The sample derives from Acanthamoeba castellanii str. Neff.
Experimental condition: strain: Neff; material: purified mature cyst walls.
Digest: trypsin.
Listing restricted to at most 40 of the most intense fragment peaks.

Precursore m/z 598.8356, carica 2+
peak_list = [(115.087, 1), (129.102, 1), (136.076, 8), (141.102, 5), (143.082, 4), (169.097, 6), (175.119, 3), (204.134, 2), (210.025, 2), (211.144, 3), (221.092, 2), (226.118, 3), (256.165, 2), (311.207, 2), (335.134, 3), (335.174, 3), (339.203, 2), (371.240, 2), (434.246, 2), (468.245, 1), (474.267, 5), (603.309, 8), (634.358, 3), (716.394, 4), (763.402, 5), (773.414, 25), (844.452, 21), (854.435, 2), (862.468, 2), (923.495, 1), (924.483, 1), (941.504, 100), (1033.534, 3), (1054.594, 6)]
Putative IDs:
1. AALPAGLEAVER: high
Calculated monoisotopic mass: 1195.6561 Da
Precursor mass error: +0.5 ppm
Backbone bonds with an ion: 8 of 11
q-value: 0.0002
Stretches of unproven order: A9-E11
Fragment ions: y_1 (175.119) | y_4 (474.267) | y_5 (603.309) | y_6 (716.394) | y_7 (773.414) | y_8 (844.452) | y_9 (941.504) | y_10 (1054.594) | b_2 (143.082) | b_3 (256.165) | y_9-H2O (923.495) | y_9-NH3 (924.483) | a_2 (115.087) | int(PA-CO) (141.102) | int(PA) (169.097) | int(LP) (211.144) | int(PAG) (226.118) | int(LPAG) (339.203) | int(PAGLE) (468.245)